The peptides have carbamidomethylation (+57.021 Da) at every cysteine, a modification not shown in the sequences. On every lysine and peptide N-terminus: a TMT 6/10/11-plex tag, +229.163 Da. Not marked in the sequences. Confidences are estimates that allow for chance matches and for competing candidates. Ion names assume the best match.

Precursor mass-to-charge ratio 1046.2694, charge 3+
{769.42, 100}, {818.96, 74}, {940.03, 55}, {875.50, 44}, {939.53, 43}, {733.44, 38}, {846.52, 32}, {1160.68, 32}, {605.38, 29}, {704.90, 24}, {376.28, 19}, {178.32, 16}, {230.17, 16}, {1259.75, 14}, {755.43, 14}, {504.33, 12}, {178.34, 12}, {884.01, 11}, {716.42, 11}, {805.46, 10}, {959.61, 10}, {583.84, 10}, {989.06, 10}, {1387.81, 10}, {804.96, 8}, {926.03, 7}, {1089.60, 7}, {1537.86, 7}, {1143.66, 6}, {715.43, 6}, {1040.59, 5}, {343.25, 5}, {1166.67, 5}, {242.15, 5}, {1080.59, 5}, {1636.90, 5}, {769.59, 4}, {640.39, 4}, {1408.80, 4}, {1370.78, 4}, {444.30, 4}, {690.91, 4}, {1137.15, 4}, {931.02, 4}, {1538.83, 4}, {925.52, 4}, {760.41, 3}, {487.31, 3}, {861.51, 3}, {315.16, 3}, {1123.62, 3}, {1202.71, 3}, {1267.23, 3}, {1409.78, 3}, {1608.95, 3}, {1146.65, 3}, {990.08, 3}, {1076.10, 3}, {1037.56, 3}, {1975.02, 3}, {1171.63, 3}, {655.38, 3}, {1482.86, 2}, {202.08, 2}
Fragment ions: y1 (376.28); y2 (504.33); y3 (605.38); y4 (733.44); y5 (846.52); y6 (959.61); y8 (1160.68); y9 (1259.75); y10 (1387.81); b1 (343.25); b2 (444.30); b9 (1166.67); b9^2 (583.84); b10^2 (640.39); b11 (1408.80); b11^2 (704.90); b12^2 (769.42); b13 (1636.90); b13^2 (818.96); b14^2 (875.50); b15^2 (939.53); b16^2 (989.06); b18^2 (1089.60); y2-NH3 (487.31); y4-H2O (715.43); y4-NH3 (716.42); y8-NH3 (1143.66); y10-NH3 (1370.78); b12-H2O^2 (760.41); b15-NH3^2 (931.02); b17-NH3^2 (1037.56); b18-H2O^2 (1080.59); precursor-NH3^3 (1040.59); internal NS (202.08); internal LQ (242.15); internal NSL (315.16); cleaved tag (230.17); b15^2 iso1 (940.03)
Best candidate: LTPRPTAAELEEVLQVNSLIQTQK
Confidence: very high, 99%
PTMs: only the fixed ones
Chemical formula: C133[13C]8H240N34[15N]2O43
Error: -1.4 ppm
Bond coverage: 16 of 23
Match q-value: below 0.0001
Protein match: Extended synaptotagmin-1 (ESYT1, Q9BSJ8)
Observed mass: 3135.786 Da
Residues whose order the peaks leave open: P3-E9, N17-S18

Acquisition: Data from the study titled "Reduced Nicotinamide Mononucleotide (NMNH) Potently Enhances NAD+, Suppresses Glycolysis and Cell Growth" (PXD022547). Taxonomy: Homo sapiens. Recorded for this sample: material: cultured cells. Proteolytic enzyme: trypsin. Acquisition details: instrument Orbitrap Fusion Lumos, fragmentation HCD.